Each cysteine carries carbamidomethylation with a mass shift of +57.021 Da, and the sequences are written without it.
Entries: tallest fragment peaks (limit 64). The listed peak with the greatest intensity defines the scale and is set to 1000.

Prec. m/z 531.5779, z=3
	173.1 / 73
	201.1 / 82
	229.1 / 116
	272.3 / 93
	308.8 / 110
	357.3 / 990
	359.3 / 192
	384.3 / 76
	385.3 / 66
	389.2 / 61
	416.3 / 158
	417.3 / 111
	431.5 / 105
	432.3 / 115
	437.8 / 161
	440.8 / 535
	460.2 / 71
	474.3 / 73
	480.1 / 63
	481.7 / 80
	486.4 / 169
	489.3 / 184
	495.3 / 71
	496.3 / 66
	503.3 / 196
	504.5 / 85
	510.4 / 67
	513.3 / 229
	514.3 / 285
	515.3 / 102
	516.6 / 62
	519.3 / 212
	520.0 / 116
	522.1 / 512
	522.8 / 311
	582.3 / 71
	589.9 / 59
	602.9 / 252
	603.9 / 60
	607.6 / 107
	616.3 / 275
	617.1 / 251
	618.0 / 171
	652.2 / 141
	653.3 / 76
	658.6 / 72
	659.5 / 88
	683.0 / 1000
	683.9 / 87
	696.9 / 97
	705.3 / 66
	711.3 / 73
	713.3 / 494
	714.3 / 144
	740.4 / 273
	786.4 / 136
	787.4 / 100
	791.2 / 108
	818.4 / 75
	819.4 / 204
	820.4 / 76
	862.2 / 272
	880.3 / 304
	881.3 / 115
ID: LDCTKFDPPCPSR, 0.99
Calculated monoisotopic mass: 1591.7123 Da
Share of listed intensity explained: 47%
Backbone bonds with an ion: 7 of 12
Order taken from the database: T4-D7, P11-R13
Peak labels: a2 at 201.1; b2 at 229.1; y5²⁺ at 308.8; y6²⁺ at 357.3; y3 at 359.3; b3 at 389.2; b7²⁺ at 440.8; b8²⁺ at 489.3; y4 at 519.3; y10²⁺ at 602.9; y5 at 616.3; y11²⁺ at 683.0; y6 at 713.3; y6 13C at 714.3; y12²⁺ at 740.4; b7 at 880.3; b7 13C at 881.3

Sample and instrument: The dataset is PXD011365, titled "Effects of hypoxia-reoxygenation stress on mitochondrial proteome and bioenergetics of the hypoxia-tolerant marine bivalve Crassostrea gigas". Material from Magallana gigas was analysed. Experimental condition: material: gill mitochondria; extract: phosphoprotein-enriched mitochondrial proteins. The protease here was trypsin. Fragment masses are of low resolution, good to about 0.5 m/z.